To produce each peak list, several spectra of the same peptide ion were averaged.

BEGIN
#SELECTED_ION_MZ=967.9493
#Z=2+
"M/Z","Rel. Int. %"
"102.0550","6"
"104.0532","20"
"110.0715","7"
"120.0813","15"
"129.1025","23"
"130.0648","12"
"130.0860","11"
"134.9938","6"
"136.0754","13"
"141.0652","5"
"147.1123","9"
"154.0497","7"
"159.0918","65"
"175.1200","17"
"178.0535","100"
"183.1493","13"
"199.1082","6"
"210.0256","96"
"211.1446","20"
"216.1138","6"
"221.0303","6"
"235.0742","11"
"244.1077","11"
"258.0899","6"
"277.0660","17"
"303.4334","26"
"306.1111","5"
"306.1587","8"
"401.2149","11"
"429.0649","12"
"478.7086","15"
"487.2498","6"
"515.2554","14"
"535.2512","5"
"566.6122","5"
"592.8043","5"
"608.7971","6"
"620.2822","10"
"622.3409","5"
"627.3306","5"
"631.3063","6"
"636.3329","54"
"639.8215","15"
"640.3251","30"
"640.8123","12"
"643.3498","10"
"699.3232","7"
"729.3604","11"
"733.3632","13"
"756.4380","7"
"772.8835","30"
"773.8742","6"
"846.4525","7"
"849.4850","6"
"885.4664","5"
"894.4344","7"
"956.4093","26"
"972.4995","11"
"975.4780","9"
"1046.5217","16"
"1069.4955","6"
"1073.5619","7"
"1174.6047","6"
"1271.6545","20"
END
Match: M(ox)GWSGEPTTSELKNPER (prob. 0.98)
PTMs: oxidation on M1; Calculated mass: 1933.8840 Da; Explained intensity: 32%; Backbone bonds with an ion: 13 of 16; Species: Escherichia coli
Matched peaks: immonium W (159.0918), y11++ (636.3329), y14++ (772.8835), immonium M (104.0532), y11 (1271.6545), y1 (175.1200), y4 (515.2554), y8 (972.4995), y13++ (729.3604), y3 (401.2149), y5 (643.3498), y9 (1073.5619), y16++ (894.4344), y6 (756.4380), immonium E (102.0550), y10 (1174.6047), y7 (885.4664), b2-CH4SO (141.0652), y11-H2O++ (627.3306)

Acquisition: Material from Escherichia coli was analysed. MS/MS fragmentation: HCD.